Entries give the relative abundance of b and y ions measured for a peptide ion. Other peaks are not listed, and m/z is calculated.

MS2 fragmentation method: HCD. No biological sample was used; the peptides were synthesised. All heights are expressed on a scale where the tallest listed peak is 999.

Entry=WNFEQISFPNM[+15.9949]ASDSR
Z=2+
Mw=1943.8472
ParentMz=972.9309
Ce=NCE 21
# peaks
[175.119, 11] y1+
[262.151, 69] y2+
[301.130, 96] b2+
[377.178, 30] y3+
[448.198, 56] b3+
[464.210, 57] y4+
[535.247, 43] y5+
[577.241, 79] b4+
[682.282, 22] y6+
[705.299, 123] b5+
[749.336, 9] y13++
[796.325, 28] y7+
[818.383, 279] b6+
[822.870, 111] y14++
[879.891, 8] y15++
[893.378, 999] y8+
[905.415, 99] b7+
[1040.447, 300] y9+
[1052.484, 238] b8+
[1127.479, 599] y10+
[1240.563, 141] y11+
[1368.621, 78] y12+
[1497.664, 33] y13+
[1644.732, 19] y14+
$$$$

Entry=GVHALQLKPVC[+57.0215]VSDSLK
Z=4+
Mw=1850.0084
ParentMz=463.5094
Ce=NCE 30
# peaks
[147.113, 209] y1+
[157.097, 29] b2+
[239.642, 22] b5++
[260.197, 69] y2+
[275.148, 47] y5++
[294.156, 124] b3+
[347.229, 223] y3+
[365.193, 165] b4+
[424.261, 24] b8++
[462.256, 283] y4+
[463.927, 70] b13+++
[472.787, 61] b9++
[478.277, 158] b5+
[502.758, 45] y9++
[522.322, 575] b10++
[549.288, 999] y5+
[566.805, 39] y10++
[602.337, 217] b11++
[606.336, 107] b6+
[648.356, 325] y6+
[651.871, 27] b12++
[719.420, 215] b7+
[808.387, 32] y7+
[847.515, 70] b8+
[1004.508, 30] y9+
$$$$

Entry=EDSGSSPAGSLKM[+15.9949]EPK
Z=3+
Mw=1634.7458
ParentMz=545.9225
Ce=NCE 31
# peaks
[147.113, 146] y1+
[187.108, 17] y3++
[244.166, 198] y2+
[245.077, 85] b2+
[332.109, 66] b3+
[373.208, 25] y3+
[453.242, 77] y8++
[488.760, 35] y9++
[520.244, 24] y4+
[537.287, 999] y10++
[580.803, 399] y11++
[624.319, 221] y12++
[648.339, 45] y5+
[652.829, 418] y13++
[696.345, 228] y14++
[753.859, 30] y15++
[905.476, 99] y8+
[976.513, 48] y9+
[1073.566, 103] y10+
$$$$

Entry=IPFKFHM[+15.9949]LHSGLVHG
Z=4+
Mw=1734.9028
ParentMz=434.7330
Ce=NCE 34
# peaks
[211.144, 46] b2+
[213.098, 999] y2+
[312.167, 126] y3+
[353.685, 47] y7++
[425.251, 61] y4+
[460.240, 52] y12+++
[482.272, 122] y5+
[509.263, 112] y13+++
[541.614, 52] y14+++
[552.274, 137] y10++
[569.304, 236] y6+
[625.809, 140] y11++
[656.337, 151] b11++
[689.856, 80] y12++
[706.363, 158] y7+
[763.390, 70] y13++
[819.447, 64] y8+
$$$$

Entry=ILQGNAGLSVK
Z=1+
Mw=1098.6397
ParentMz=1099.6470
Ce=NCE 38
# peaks
[147.113, 768] y1+
[227.175, 441] b2+
[246.181, 463] y2+
[333.213, 999] y3+
[355.234, 345] b3+
[412.255, 141] b4+
[446.297, 308] y4+
[503.319, 784] y5+
[526.298, 163] b5+
[574.356, 434] y6+
[597.336, 177] b6+
[654.357, 170] b7+
[688.399, 117] y7+
[745.420, 263] y8+
[873.479, 77] y9+
[986.563, 58] y10+
$$$$

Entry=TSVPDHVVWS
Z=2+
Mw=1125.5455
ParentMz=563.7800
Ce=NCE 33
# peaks
[106.050, 320] y1+
[189.087, 999] b2+
[288.155, 77] b3+
[292.129, 777] y2+
[319.151, 40] b6++
[368.685, 100] b7++
[391.198, 26] y3+
[418.219, 35] b8++
[420.206, 92] y7++
[469.740, 18] y8++
[627.325, 109] y5+
[637.294, 258] b6+
[736.362, 555] b7+
[742.352, 36] y6+
[835.431, 782] b8+
[839.405, 856] y7+
[938.473, 143] y8+
[1021.510, 35] b9+
[1025.505, 28] y9+
$$$$

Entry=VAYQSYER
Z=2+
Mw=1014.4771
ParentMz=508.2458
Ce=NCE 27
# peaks
[171.113, 749] b2+
[175.119, 116] y1+
[304.162, 56] y2+
[334.176, 118] b3+
[341.661, 65] y5++
[423.193, 659] y6++
[458.712, 42] y7++
[462.235, 36] b4+
[467.225, 151] y3+
[549.267, 10] b5+
[554.257, 999] y4+
[682.315, 633] y5+
[712.330, 1] b6+
[845.379, 941] y6+
[916.416, 453] y7+
$$$$

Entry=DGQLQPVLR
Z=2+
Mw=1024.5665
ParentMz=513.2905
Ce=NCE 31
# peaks
[173.056, 118] b2+
[175.119, 135] y1+
[288.203, 56] y2+
[301.114, 390] b3+
[387.271, 28] y3+
[414.198, 90] b4+
[484.324, 999] y4+
[542.257, 15] b5+
[612.383, 460] y5+
[725.467, 507] y6+
[853.525, 14] y7+
$$$$

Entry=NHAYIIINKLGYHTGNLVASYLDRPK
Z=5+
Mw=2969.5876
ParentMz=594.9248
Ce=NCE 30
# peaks
[147.113, 23] y1+
[200.637, 72] y3++
[244.166, 77] y2+
[252.109, 449] b2+
[258.150, 20] y4++
[314.692, 146] y5++
[323.146, 260] b3+
[396.224, 169] y6++
[400.267, 226] y3+
[413.235, 25] b7++
[413.240, 25] b11+++
[439.740, 204] y7++
[475.259, 141] y8++
[486.210, 357] b4+
[513.281, 18] b13+++
[515.294, 832] y4+
[524.283, 17] y14+++
[524.793, 54] y9++
[534.303, 13] b9++
[565.970, 25] b15+++
[599.294, 636] b5+
[603.985, 569] b16+++
[628.378, 999] y5+
[635.339, 80] y17+++
[641.679, 494] b17+++
[666.867, 68] y12++
[674.702, 77] b18+++
[678.037, 47] y18+++
[698.381, 67] b19+++
[712.378, 527] b6+
[716.052, 112] y19+++
[717.391, 111] y13++
[727.392, 18] b20+++
[753.746, 72] y20+++
[769.417, 48] b13++
[785.920, 49] y14++
[791.441, 408] y6+
[825.462, 116] b7+
[878.473, 530] y7+
[895.963, 68] y16++
[905.473, 145] b16++
[939.505, 55] b8+
[949.510, 655] y8+
[952.505, 125] y17++
[962.015, 104] b17++
[1048.579, 71] y9+
$$$$

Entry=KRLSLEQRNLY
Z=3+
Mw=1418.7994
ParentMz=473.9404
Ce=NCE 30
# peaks
[182.081, 572] y1+
[243.163, 8] b4++
[285.203, 15] b2+
[295.165, 61] y2+
[299.705, 69] b5++
[347.188, 10] y5++
[364.227, 97] b6++
[398.287, 14] b3+
[428.256, 22] b7++
[485.319, 45] b4+
[506.307, 96] b8++
[563.328, 999] b9++
[565.309, 123] y4+
[598.404, 72] b5+
[619.870, 924] b10++
[646.359, 36] y10++
[693.368, 350] y5+
[727.446, 74] b6+
[822.410, 163] y6+
[935.495, 9] y7+
$$$$

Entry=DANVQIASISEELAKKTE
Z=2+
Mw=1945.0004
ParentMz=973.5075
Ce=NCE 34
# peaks
[148.060, 18] y1+
[187.071, 270] b2+
[249.108, 39] y2+
[301.114, 999] b3+
[377.203, 205] y3+
[400.183, 573] b4+
[505.298, 259] y4+
[528.241, 227] b5+
[576.335, 158] y5+
[617.830, 14] y11++
[641.325, 177] b6+
[653.348, 9] y12++
[689.419, 86] y6+
[709.891, 17] y13++
[712.362, 139] b7+
[773.920, 18] y14++
[799.394, 16] b8+
[818.462, 62] y7+
[823.454, 29] y15++
[880.475, 13] y16++
[947.504, 38] y8+
[1034.536, 167] y9+
[1147.620, 53] y10+
[1234.652, 143] y11+
[1305.690, 204] y12+
[1418.774, 52] y13+
[1546.832, 9] y14+
$$$$

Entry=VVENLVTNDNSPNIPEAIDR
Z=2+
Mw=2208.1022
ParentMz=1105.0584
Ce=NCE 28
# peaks
[175.119, 76] y1+
[199.144, 45] b2+
[290.146, 87] y2+
[328.187, 27] b3+
[403.230, 58] y3+
[442.230, 60] b4+
[474.267, 72] y4+
[555.314, 228] b5+
[603.310, 20] y5+
[654.382, 89] b6+
[700.362, 999] y6+
[755.430, 21] b7+
[813.446, 38] y7+
[869.473, 17] b8+
[927.489, 17] y8+
[984.500, 21] b9+
[1024.542, 276] y9+
[1098.543, 15] b10+
[1111.574, 88] y10+
[1185.575, 63] b11+
[1225.617, 83] y11+
[1340.644, 75] y12+
[1396.670, 9] b13+
[1454.687, 124] y13+
[1509.754, 75] b14+
[1555.735, 319] y14+
[1654.803, 106] y15+
[1767.887, 17] y16+
$$$$

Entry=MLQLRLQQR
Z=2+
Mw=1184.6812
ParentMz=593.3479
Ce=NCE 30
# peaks
[175.119, 999] y1+
[245.132, 622] b2+
[303.178, 315] y2+
[373.190, 465] b3+
[431.236, 155] y3+
[471.286, 105] y7++
[527.828, 79] y8++
[544.320, 589] y4+
[642.376, 262] b5+
[755.460, 132] b6+
[883.518, 489] b7+
[1011.577, 752] b8+
$$$$

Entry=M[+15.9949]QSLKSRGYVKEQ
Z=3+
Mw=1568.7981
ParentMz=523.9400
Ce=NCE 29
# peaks
[147.076, 352] y1+
[276.101, 168] b2+
[363.133, 75] b3+
[404.214, 78] y3+
[424.226, 30] b7++
[440.238, 31] y7++
[483.754, 332] y8++
[503.282, 339] y4+
[534.269, 31] b9++
[547.801, 241] y9++
[583.803, 89] b10++
[604.343, 230] y10++
[647.850, 999] b11++
[647.859, 999] y11++
[666.346, 23] y5+
[711.889, 118] y12++
[712.372, 222] b12++
[723.367, 32] y6+
[966.500, 9] y8+
$$$$